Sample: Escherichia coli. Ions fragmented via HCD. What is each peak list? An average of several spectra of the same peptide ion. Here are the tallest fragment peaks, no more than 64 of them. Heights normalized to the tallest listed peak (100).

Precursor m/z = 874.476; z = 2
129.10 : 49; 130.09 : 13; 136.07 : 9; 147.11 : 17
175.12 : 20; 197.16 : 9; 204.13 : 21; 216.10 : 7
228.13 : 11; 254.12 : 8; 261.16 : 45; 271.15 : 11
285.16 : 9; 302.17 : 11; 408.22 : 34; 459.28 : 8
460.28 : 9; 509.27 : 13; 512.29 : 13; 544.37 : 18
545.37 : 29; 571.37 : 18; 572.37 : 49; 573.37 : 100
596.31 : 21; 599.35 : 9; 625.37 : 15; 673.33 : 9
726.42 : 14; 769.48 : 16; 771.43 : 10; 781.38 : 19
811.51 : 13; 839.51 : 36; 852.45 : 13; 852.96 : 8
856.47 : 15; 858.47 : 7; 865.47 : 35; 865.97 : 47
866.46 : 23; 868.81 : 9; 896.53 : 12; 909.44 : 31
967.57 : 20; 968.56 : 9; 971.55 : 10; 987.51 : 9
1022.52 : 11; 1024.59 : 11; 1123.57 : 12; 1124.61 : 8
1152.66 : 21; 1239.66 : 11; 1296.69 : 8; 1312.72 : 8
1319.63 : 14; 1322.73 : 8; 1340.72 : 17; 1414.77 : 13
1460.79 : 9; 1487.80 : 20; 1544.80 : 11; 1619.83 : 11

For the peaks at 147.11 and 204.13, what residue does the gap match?
Gap of 57.02 observed, consistent with residue mass 57.02 for glycine (G).

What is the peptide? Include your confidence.
NRIQLTIGAGQSTFGGK (0.99)

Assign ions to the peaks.
129.10 y_1-H2O; 130.09 y_1-NH3; 147.11 y_1; 204.13 y_2; 216.10 int(QS); 254.12 b_2-NH3; 261.16 y_3; 271.15 b_2; 408.22 y_4; 509.27 y_5; 512.29 b_4; 596.31 y_6; 625.37 b_5; 726.42 b_6; 781.38 y_8; 811.51 a_7; 839.51 b_7; 865.47 parent-H2O²⁺; 865.97 parent-NH3²⁺; 866.46 parent-NH3²⁺ M+1; 896.53 b_8; 909.44 y_10; 967.57 b_9; 968.56 b_9 M+1; 1022.52 y_11; 1024.59 b_10; 1123.57 y_12; 1152.66 b_11; 1239.66 b_12; 1312.72 a_13; 1322.73 b_13-H2O; 1340.72 b_13; 1460.79 y_15-NH3; 1487.80 b_14; 1544.80 b_15

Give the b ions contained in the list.
b2, b4, b5, b6, b7, b8, b9, b10, b11, b12, b13, b14 and b15.

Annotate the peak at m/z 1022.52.
The peak at m/z 1022.52 is assigned to y_11, which represents the last 11 residues (IGAGQSTFGGK), charge 1+.

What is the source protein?
Multicopper oxidase CueO (cueO, P36649), residues 46 to 62.